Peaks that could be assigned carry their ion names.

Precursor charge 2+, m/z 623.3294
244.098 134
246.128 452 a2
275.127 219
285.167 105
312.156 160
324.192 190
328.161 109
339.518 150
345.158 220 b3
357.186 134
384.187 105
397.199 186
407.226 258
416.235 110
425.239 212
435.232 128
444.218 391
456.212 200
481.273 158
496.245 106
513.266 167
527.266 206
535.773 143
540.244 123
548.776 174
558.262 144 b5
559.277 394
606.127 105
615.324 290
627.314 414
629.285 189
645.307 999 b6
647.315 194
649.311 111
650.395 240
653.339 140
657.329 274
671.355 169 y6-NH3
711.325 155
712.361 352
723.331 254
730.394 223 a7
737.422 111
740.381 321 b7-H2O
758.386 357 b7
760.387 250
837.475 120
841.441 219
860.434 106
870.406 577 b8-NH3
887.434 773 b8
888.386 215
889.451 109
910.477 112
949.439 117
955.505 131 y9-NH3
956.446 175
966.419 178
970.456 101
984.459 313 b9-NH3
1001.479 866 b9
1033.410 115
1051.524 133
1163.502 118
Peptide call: C(cam)LAVNSLENLL 0.99
Modifications: carbamidomethylation on C1
Formula: C53H92N14O18S
Mass error: +0.6 ppm
Explained intensity: 38%
Protein's organism: Flavobacterium johnsoniae
Neutral mass: 1244.644 Da
Order not shown by the fragments: C1-A3, V4-N5

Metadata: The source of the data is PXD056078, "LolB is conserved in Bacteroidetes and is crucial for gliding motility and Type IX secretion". Sampled organism(s): Flavobacterium johnsoniae. Enzyme used for proteolysis: trypsin. Acquisition was done on timsTOF Pro.